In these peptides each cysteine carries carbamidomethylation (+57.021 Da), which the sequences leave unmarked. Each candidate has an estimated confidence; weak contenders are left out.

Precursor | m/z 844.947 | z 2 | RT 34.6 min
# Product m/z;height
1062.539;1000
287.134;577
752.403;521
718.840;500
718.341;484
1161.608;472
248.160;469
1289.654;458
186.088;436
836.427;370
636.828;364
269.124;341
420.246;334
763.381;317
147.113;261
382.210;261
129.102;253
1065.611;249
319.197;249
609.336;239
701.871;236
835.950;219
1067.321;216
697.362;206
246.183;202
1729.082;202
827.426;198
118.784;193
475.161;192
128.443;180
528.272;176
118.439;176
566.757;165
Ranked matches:
  GQTIQVGNKDEVTATK [very high]
Monoisotopic mass: 1687.8741 Da
Share of listed intensity explained: 62%
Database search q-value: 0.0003
Source protein: Uncharacterized protein (AXG93_3084s1050, A0A176VMB7)
Precursor neutral mass: 1687.879 Da
Residues whose order the peaks leave open: G1-Q2, I4-Q5, G7-K9, D10-V12
Peak assignments: 129.102 [y1-18] | 147.113 [y1] | 186.088 [b2] | 248.160 [y2] | 269.124 [b3-18] | 287.134 [b3] | 319.197 [y3] | 382.210 [b4-18] | 420.246 [y4] | 528.272 [b5] | 609.336 [b6-18] | 636.828 [y12-17^2+] | 752.403 [y14^2+] | 763.381 [y7] | 836.427 [parent-17^2+] | 1062.539 [y10] | 1161.608 [y11]

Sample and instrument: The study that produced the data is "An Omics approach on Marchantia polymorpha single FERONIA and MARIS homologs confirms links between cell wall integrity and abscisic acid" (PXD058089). The biological material was derived from Marchantia polymorpha. The enzyme used for digestion was trypsin. Spectra from Q Exactive Plus, fragmentation method HCD.